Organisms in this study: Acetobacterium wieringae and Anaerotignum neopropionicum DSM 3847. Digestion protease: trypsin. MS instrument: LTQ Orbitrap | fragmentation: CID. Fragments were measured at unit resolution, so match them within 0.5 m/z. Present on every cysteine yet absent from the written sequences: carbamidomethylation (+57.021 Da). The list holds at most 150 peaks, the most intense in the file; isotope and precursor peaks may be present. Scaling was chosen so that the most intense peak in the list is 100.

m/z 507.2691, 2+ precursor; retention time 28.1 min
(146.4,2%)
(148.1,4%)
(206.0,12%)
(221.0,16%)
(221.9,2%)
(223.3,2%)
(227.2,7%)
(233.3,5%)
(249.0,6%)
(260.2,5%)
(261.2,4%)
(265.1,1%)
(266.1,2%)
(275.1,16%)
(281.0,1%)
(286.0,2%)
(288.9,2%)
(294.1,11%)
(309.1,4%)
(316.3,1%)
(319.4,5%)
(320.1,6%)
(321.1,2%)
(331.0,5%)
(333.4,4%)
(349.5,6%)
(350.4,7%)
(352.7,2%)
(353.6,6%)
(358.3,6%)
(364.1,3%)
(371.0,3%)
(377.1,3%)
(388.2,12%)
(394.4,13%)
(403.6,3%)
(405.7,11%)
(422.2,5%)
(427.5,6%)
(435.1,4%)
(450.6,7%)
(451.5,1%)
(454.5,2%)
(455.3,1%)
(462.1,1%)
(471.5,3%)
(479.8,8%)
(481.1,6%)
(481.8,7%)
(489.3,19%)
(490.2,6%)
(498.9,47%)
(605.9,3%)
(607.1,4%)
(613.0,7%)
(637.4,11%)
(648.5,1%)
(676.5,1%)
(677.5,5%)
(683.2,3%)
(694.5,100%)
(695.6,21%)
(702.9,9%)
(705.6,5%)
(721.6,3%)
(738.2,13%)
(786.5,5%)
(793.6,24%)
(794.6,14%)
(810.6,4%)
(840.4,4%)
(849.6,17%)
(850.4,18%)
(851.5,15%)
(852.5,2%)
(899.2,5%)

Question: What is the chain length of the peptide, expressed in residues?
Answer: Peptide length = 9 residues.

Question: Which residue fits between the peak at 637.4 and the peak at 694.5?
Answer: Taking the difference yields 57.1, in agreement with glycine (G), residue mass 57.0.

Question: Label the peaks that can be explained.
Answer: b(2) at 221.0, y(2) at 294.1, b(3) at 320.1, b(4) at 377.1, y(7)-H2O²⁺ at 388.2, y(5) at 637.4, y(6) at 694.5, y(6) M+1 at 695.6, y(7) at 793.6, y(7) M+1 at 794.6, b(8)-H2O at 849.6, y(8) at 850.4

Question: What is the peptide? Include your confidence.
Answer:
  YGVGETLFK (near certain, 99%)

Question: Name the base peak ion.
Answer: That's y(6) at m/z 694.5, in other words the last 6 residues (GETLFK), charge 1+.